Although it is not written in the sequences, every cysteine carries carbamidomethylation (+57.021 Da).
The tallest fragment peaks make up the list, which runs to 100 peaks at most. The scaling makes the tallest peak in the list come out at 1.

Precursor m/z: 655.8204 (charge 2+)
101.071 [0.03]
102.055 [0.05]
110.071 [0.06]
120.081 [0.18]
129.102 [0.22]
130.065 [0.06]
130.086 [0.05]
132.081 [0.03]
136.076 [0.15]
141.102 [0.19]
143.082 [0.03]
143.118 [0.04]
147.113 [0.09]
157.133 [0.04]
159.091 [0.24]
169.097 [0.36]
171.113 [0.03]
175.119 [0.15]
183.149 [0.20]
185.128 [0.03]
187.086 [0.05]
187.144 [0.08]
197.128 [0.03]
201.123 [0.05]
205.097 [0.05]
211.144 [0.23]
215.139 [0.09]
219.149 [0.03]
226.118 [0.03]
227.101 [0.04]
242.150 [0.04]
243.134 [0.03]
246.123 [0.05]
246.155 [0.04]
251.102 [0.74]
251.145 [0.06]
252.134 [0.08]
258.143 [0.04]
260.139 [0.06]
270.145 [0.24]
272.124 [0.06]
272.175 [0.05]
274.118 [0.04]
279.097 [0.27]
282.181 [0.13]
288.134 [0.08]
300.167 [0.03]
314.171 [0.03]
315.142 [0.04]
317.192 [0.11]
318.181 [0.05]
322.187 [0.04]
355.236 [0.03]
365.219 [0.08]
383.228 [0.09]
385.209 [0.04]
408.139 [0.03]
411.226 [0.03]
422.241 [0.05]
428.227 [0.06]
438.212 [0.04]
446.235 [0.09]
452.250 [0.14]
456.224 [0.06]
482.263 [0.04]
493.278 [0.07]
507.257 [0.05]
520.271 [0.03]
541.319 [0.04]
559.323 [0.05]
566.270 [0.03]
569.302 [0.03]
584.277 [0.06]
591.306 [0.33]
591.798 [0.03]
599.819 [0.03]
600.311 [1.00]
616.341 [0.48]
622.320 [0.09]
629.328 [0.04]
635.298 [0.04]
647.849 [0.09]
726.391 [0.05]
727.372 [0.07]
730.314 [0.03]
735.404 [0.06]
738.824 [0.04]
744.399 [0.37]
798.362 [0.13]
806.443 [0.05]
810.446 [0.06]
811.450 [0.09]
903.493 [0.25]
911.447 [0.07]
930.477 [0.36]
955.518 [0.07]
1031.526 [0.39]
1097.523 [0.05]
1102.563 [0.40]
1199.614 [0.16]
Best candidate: DYEPAIEAFQK
Confidence in the match: very strong, 99%
Next best: n/a
Modifications: none; Chemical formula: C60H87N13O20; Calculated monoisotopic mass: 1309.6190 Da; Cleavages seen: 8 of 10; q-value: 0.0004; Observed mass: 1309.626 Da; Residues whose order the peaks leave open: D1-Y2, F9-Q10
Annotated peaks: 101.071 is immonium Q | 102.055 is immonium E | 120.081 is immonium F | 129.102 is y1-H2O | 130.086 is y1-NH3 | 136.076 is immonium Y | 147.113 is y1 | 251.102 is a2 | 258.143 is y2-NH3 | 279.097 is b2 | 282.181 is int(PAI) | 314.171 is int(AIE) | 385.209 is int(AIEA) | 408.139 is b3 | 411.226 is int(EPAI) | 422.241 is y3 | 452.250 is y8²⁺ | 482.263 is int(PAIEA) | 493.278 is y4 | 622.320 is y5 | 629.328 is int(PAIEAF) | 735.404 is y6 | 806.443 is y7 | 903.493 is y8

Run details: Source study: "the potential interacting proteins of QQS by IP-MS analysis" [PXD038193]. The sample was taken from Arabidopsis thaliana. Anthers at flower stages 12-15 were collected; proteins were immunoprecipitated via the FLAG or GFP tag and analysed by LC-MS/MS on an LTQ instrument. Experimental condition: material: anthers; time: flower stage 12-15; genotype: wild type; extract: anti-FLAG immunoprecipitation. Cleavage enzyme: trypsin. The instrument in this experiment was LTQ; ions were fragmented by HCD.